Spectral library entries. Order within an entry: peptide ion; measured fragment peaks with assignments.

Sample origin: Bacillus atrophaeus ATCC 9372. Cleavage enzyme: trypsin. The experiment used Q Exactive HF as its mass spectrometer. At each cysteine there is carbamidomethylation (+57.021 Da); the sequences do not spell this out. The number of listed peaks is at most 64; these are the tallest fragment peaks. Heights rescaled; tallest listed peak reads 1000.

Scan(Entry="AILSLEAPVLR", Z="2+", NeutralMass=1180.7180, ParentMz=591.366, data=[(84.045, 43, "immonium E-H2O"), (84.081, 70), (86.097, 1000, "immonium L/I"), (102.055, 63, "immonium E"), (110.071, 29), (120.081, 354), (129.102, 73), (136.076, 54), (147.113, 22), (157.133, 731, "a2+"), (158.092, 25, "y1-NH3+"), (173.128, 134, "internal LS-CO"), (175.119, 136, "y1+"), (183.113, 35, "internal LS-H2O"), (185.128, 678, "b2+"), (199.180, 40, "internal IL-CO"), (201.123, 158, "internal LS"), (215.138, 40, "internal LE-CO"), (227.175, 25, "internal IL"), (233.164, 32), (243.133, 73, "internal LE"), (253.190, 43), (254.149, 43), (272.160, 29), (296.196, 102, "internal ILS-H2O"), (298.211, 113, "b3+"), (314.170, 30, "internal LEA"), (314.206, 21, "internal ILS"), (316.160, 36), (330.164, 32, "internal SLE"), (333.187, 94), (367.233, 171, "b4-H2O+"), (383.191, 57), (385.246, 102, "b4+"), (399.248, 26, "y7++"), (401.200, 37, "internal SLEA"), (444.223, 28), (462.229, 144), (463.238, 22), (467.298, 49, "y4-NH3+"), (484.322, 331, "y4+"), (484.397, 24), (496.279, 35), (514.282, 21), (538.332, 27, "y5-NH3+"), (545.300, 22), (555.360, 574, "y5+"), (575.312, 309), (660.317, 46), (666.390, 43, "y6-H2O+"), (684.402, 745, "y6+"), (688.393, 88), (797.484, 381, "y7+"), (807.379, 30), (835.458, 62), (836.474, 36), (866.505, 35, "y8-H2O+"), (884.519, 884, "y8+"), (894.506, 42), (936.432, 82), (979.593, 30, "y9-H2O+"), (997.601, 422, "y9+"), (1083.497, 36), (1084.488, 32)])
P(correct): 99%

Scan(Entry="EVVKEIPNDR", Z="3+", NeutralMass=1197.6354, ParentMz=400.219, data=[(84.045, 92, "immonium E-H2O"), (84.081, 412, "immonium K-NH3"), (86.097, 866, "immonium L/I"), (110.072, 182), (113.755, 60), (120.081, 160), (129.102, 565), (130.086, 107), (136.076, 72), (147.112, 122), (159.076, 87), (173.129, 80), (175.015, 159), (175.119, 439, "y1+"), (180.114, 57), (183.113, 146), (185.164, 74), (187.071, 117), (195.113, 58), (197.127, 60), (201.123, 120, "a2+"), (208.107, 80), (228.169, 158, "internal VK"), (240.131, 79), (244.165, 78), (249.160, 67), (251.124, 476, "y4++"), (251.150, 85), (288.201, 115), (290.146, 133, "y2+"), (303.424, 77), (325.964, 71), (343.232, 117), (374.241, 97), (387.161, 93, "y3-NH3+"), (390.219, 312), (391.209, 93), (404.187, 334, "y3+"), (425.258, 71), (484.212, 111, "y4-NH3+"), (493.216, 67), (501.240, 1000, "y4+"), (549.301, 163), (567.313, 604, "b5-H2O+"), (572.327, 77), (680.395, 96, "b6-H2O+"), (743.362, 108, "y6+"), (1143.262, 60), (1147.512, 80), (1155.111, 66)])
P(correct): 99%

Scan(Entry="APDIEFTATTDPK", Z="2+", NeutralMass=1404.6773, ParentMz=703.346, data=[(101.108, 52, "immonium K"), (106.184, 50), (110.072, 67), (120.081, 335, "immonium F"), (129.102, 601, "y1-H2O+"), (130.086, 96, "y1-NH3+"), (136.075, 270), (141.102, 160, "a2+"), (147.112, 176, "y1+"), (157.096, 55), (169.097, 86, "b2+"), (175.119, 120), (178.053, 81), (181.578, 51), (185.092, 60, "internal PD-CO"), (200.138, 99), (201.123, 173, "internal DI-CO"), (213.087, 382, "internal PD"), (226.155, 244, "y2-H2O+"), (229.116, 72, "internal DI"), (240.132, 62), (244.165, 1000, "y2+"), (284.124, 419, "b3+"), (326.171, 101, "internal PDI"), (333.157, 61), (369.212, 223, "a4+"), (397.206, 67, "b4+"), (455.212, 143, "internal PDIE"), (526.249, 69, "b5+"), (545.335, 71), (561.282, 58, "y5+"), (564.311, 61), (586.254, 63), (595.812, 61), (632.322, 63, "y6+"), (633.314, 75), (637.281, 66), (645.313, 98), (663.985, 89), (667.833, 67, "y12++"), (694.801, 84), (695.312, 55), (733.367, 150, "y7+"), (880.432, 230, "y8+"), (1009.481, 293, "y9+"), (1022.448, 55), (1108.046, 62), (1122.550, 151, "y10+"), (1237.575, 112, "y11+")])
P(correct): 99%

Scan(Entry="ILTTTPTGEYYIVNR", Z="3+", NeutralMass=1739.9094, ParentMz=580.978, data=[(120.080, 246), (129.102, 382), (130.086, 76), (136.075, 1000, "immonium Y"), (147.112, 135), (155.118, 70), (157.132, 50), (169.097, 56), (171.113, 101, "internal TP-CO"), (173.128, 59), (175.119, 332, "y1+"), (183.112, 75), (185.164, 318, "internal IV-CO"), (187.070, 88, "internal GE"), (187.144, 152, "internal LT-CO"), (199.107, 97, "internal TP"), (199.180, 276, "a2+"), (201.123, 112), (213.159, 167, "internal IV"), (215.138, 109, "internal LT"), (227.174, 105, "b2+"), (229.118, 141), (249.160, 90), (272.135, 62, "y2-NH3+"), (272.170, 81), (284.196, 59), (286.137, 97), (289.160, 136, "y2+"), (299.140, 86), (303.427, 88), (331.208, 160), (371.197, 61, "y3-NH3+"), (381.216, 62), (385.171, 123, "internal PTGE"), (388.228, 506, "y3+"), (409.234, 84), (478.255, 53), (494.298, 71), (501.315, 574, "y4+"), (503.250, 101), (512.310, 101, "b5-H2O+"), (590.291, 63), (606.299, 66, "y10++"), (621.804, 79), (623.281, 75), (624.340, 65), (646.297, 58), (664.373, 609, "y5+"), (677.330, 99), (677.834, 118), (685.836, 178), (699.718, 64), (714.802, 57), (741.376, 164), (742.374, 209), (777.404, 105), (817.378, 69), (827.436, 263, "y6+"), (859.420, 64), (956.473, 77, "y7+"), (1013.493, 144, "y8+"), (1089.560, 63), (1211.600, 78, "y10+"), (1212.610, 90, "y10+ isotope")])
P(correct): 99%

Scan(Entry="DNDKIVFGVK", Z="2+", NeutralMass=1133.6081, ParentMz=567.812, data=[(84.045, 143), (84.081, 701, "immonium K-NH3"), (86.097, 1000, "immonium L/I"), (98.882, 84), (101.071, 113), (102.381, 82), (104.053, 158), (104.688, 92), (110.071, 340), (120.080, 199, "immonium F"), (129.102, 942, "y1-H2O+"), (130.086, 440, "y1-NH3+"), (133.775, 74), (136.075, 165), (144.699, 72), (147.112, 638, "y1+"), (160.078, 90), (175.119, 136), (185.053, 98), (185.165, 177, "internal IV-CO"), (199.182, 76), (213.161, 106, "internal IV"), (226.118, 124), (230.076, 173, "b2+"), (268.238, 100), (303.203, 184, "y3+"), (369.139, 264), (395.761, 114, "y7++"), (400.323, 81), (450.270, 213, "y4+"), (456.169, 115, "b4-NH3+"), (545.234, 112), (545.747, 104), (546.761, 90), (549.339, 244, "y5+"), (549.726, 79), (559.302, 87, "prec-NH3++"), (662.419, 400, "y6+"), (663.431, 150), (706.098, 105)])
P(correct): 99%